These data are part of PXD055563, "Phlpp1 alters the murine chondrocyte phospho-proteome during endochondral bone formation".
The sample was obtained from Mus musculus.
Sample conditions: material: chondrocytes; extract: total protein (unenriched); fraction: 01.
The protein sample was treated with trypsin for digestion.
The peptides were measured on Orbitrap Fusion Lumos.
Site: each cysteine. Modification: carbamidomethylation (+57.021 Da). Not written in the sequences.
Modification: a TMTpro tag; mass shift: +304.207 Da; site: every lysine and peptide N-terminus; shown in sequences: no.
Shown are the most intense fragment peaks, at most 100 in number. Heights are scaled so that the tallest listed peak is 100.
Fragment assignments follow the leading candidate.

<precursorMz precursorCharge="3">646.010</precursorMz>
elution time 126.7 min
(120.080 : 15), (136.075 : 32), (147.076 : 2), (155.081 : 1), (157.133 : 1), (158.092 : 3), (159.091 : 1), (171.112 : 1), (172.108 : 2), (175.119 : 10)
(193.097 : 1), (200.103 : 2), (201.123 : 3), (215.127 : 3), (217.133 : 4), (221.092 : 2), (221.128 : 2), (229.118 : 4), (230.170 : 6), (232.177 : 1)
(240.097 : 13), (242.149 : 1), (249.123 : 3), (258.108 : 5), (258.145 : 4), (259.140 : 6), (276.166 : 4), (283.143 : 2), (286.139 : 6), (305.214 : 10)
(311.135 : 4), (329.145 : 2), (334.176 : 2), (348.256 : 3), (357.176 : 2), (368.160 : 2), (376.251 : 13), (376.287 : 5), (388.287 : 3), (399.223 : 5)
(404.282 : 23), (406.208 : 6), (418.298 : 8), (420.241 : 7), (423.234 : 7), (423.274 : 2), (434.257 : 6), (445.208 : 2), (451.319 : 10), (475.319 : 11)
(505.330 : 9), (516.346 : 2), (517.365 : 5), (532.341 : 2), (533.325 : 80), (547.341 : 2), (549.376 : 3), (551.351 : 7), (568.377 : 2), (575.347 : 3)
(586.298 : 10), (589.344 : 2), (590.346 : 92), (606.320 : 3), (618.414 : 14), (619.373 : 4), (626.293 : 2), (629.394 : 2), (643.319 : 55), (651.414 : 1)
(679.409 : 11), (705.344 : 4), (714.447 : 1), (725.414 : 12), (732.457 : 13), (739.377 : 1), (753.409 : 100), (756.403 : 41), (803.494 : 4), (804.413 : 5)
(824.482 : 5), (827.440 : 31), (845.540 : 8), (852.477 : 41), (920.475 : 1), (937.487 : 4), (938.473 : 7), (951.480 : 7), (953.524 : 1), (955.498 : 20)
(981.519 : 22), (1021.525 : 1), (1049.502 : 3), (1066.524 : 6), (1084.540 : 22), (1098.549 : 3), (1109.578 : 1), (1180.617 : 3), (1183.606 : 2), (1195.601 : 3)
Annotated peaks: y1 +R 175.119, y2 +T 276.166, y3 +F 423.234, y4 +Y 586.298, y5 +G 643.319, y6 +L 756.403, y7 +A 827.440, y8 +Q 955.498, y9 +E 1084.540, y10 +V 1183.606, b1 +A 376.251, b2 +V 475.319, b3 +D 590.346, b4 +Y 753.409, b5 +V 852.477, b6 +E 981.519, b7 +Q 1109.578, b8 +A 1180.617, y1-NH3 158.092, y2-NH3 259.140, y3-NH3 406.208, y5-NH3 626.293, y6-NH3 739.377, y8-H2O 937.487, y8-NH3 938.473, y9-H2O 1066.524, a1 348.256, a4 725.414, a5 824.482, a6 953.524, internal-LG 171.112, internal-QA-CO 172.108, internal-GY-CO 193.097, internal-QA 200.103, internal-VE-CO 201.123, internal-GY 221.092, internal-FT-CO 221.128, internal-VE 229.118, internal-EQ-H2O 240.097, internal-ALG 242.149, internal-FT 249.123, internal-EQ 258.108, internal-EQA-H2O 311.135, internal-EQA 329.145, internal-LGY 334.176, internal-VEQ 357.176, internal-GYF 368.160, imm. F 120.080, imm. Y 136.075, intact tag 305.214
Sequences that fit: {"AVDYVEQALGYFTR": 0.99}
Chemical formula: C83[13C]7H135N19[15N]2O26; Calculated monoisotopic mass: 1935.0063 Da; Source protein: Superkiller complex protein 3 (Skic3, F8VPK0); Protein positions: 692-705; Neutral mass: 1935.008 Da; Residues whose order the peaks leave open: none